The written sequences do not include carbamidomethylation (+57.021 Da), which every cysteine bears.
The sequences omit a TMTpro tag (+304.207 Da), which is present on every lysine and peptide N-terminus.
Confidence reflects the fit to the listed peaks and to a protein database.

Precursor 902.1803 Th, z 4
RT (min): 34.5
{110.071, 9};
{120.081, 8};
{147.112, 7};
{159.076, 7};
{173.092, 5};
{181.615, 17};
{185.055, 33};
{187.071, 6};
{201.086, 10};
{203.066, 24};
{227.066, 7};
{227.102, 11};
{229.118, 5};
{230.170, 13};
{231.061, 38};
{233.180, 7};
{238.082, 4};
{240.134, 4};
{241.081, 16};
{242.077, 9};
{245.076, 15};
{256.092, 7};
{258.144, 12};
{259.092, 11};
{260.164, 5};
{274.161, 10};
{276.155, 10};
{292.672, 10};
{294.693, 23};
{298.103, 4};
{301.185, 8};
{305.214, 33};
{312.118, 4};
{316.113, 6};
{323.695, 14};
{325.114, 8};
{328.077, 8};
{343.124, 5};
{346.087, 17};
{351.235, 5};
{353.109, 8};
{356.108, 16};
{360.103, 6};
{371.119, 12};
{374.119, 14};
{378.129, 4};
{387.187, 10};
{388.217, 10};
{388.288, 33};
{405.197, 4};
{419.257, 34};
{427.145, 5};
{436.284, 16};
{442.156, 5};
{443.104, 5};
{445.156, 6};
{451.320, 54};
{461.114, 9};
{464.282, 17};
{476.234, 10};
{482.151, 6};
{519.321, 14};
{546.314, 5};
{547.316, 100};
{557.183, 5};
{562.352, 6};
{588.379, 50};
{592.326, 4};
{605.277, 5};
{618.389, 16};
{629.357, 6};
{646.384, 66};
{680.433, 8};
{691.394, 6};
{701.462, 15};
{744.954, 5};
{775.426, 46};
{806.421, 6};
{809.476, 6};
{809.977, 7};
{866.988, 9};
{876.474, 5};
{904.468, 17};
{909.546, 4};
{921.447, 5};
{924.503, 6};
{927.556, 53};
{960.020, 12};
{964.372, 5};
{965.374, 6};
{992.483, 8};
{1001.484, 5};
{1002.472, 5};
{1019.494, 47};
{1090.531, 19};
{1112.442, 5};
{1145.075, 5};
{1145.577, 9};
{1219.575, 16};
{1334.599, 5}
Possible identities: {"NQVEEDAEDS(ph)GEADDEEKPEIHK": "99%"}
Mass error: +1.3 ppm; Explained intensity: 70%; Backbone bonds with an ion: 19 of 22; From protein: WD repeat and HMG-box DNA-binding protein 1 (WDHD1, O75717); Protein positions: 859-881
Identified fragments:
451.320 y1
588.379 y2
294.693 y2(2+)
701.462 y3
351.235 y3(2+)
927.556 y5
464.282 y5(2+)
680.433 y6(2+)
744.954 y7(2+)
809.476 y8(2+)
866.988 y9(2+)
924.503 y10(2+)
960.020 y11(2+)
419.257 b1
547.316 b2
646.384 b3
775.426 b4
904.468 b5
1019.494 b6
1090.531 b7
1219.575 b8
1334.599 b9
909.546 y5-H2O
1145.075 y15-H3PO4(2+)
629.357 b3-NH3
1001.484 b6-H2O
1002.472 b6-NH3
519.321 a2
618.389 a3
876.474 a5
159.076 int. DA-CO
173.092 int. AE-CO
187.071 int. DA
201.086 int. AE
203.066 int. DD-CO
227.066 int. ED-H2O
227.102 int. PE
229.118 int. VE
231.061 int. DD
241.081 int. EE-H2O
245.076 int. ED
259.092 int. EE
298.103 int. EDA-H2O
316.113 int. EDA
356.108 int. EED-H2O
360.103 int. DDE
374.119 int. EED
445.156 int. EEDA
562.352 int. EK
691.394 int. EEK
806.421 int. DEEK
110.071 immonium H
305.214 whole tag
809.977 y8(2+) iso1
1145.577 y15-H3PO4(2+) iso1

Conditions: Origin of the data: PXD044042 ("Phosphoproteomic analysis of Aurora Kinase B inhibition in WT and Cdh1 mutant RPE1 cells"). The sample originates from Homo sapiens. Urea lysis, reduction/alkylation, LysC/trypsin digestion, TMT16 labelling, pooling, Fe-NTA phosphopeptide enrichment, StageTip desalting; hrMS2 on Orbitrap Eclipse (flow-through fractionated by basic reverse phase for RTS-SPS-MS3). Recorded for this sample: strain: RPE1; material: cells; tmt mix: wild type and Cdh1 mutant, barasertib and untreated. Cleavage enzyme: trypsin. Setup: Orbitrap Eclipse, HCD.